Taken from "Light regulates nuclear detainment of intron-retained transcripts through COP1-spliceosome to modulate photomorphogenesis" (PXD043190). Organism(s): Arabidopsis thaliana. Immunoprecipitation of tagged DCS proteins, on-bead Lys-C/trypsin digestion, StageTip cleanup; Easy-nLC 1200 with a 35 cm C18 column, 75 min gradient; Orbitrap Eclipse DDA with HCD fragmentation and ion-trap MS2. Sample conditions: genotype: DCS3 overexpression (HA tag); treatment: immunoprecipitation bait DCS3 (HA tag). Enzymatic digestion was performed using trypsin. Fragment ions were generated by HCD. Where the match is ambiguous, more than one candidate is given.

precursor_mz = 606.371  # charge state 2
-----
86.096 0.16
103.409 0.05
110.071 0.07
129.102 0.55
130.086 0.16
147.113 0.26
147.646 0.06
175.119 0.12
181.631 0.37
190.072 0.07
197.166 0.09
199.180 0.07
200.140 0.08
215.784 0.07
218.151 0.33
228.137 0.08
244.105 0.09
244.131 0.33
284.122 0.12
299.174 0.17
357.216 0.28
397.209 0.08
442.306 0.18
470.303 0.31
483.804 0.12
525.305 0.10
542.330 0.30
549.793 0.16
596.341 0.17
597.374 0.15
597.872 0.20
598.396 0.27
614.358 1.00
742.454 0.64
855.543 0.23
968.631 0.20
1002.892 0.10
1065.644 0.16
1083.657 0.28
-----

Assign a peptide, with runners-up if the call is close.
1) KDLIKPGEIAK [almost certain]

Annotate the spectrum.
614.358 = y6, 742.454 = y7, 129.102 = y1-H2O, 218.151 = y2, 244.131 = b2, 470.303 = b4, 542.330 = y10^2, 1083.657 = y10, 357.216 = b3, 598.396 = b5, 147.113 = y1, 855.543 = y8, 597.872 = precursor-NH3^2, 968.631 = y9, 442.306 = a4, 299.174 = y6-NH3^2, 596.341 = y6-H2O, 1065.644 = b10, 86.096 = immonium L/I, 130.086 = y1-NH3, 597.374 = precursor-H2O^2, 397.209 = PGEI internal, 200.140 = y2-H2O

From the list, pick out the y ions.
y1, y2, y6, y7, y8, y9 and y10.

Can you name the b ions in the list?
b2, b3, b4, b5 and b10.

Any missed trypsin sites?
The count is 1, after K1.